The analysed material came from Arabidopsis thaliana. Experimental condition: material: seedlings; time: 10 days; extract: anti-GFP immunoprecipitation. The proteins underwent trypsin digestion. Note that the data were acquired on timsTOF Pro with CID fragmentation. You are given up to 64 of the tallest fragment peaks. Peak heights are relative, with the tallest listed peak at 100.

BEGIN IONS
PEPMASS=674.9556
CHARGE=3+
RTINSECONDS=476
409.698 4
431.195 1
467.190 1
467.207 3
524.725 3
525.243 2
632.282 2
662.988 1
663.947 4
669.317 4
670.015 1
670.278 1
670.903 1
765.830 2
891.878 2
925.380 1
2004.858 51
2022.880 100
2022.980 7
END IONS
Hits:
  QPSYGRGNDDDDDEQRR: 60%
Neutral mass: 2021.845 Da
Fragment matches: y6^2+ (409.70), y7^2+ (467.21), y8^2+ (524.73)